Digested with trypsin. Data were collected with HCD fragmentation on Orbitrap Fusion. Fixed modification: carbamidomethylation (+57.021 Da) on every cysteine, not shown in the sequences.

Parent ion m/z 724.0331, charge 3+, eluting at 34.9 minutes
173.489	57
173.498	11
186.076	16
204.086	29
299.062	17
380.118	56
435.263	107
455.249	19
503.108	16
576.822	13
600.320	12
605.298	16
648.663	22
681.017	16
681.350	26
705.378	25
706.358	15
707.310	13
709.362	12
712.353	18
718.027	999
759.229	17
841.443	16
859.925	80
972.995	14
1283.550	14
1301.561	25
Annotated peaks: y7(2+) (435.263) | y10(2+) +PAD (576.822) | y15(2+) (841.443) | y17(3+) +DF (648.663) | y18(3+) +P (681.017) | b12 (1301.561) | y4-NH3 (455.249) | b12-H2O (1283.550) | p-H2O(3+) (718.027) | y18(3+) 13C (681.350)
Putative peptide: EPDFSNAEKPADIRQPIDK, possible
Precursor neutral mass: 2169.077 Da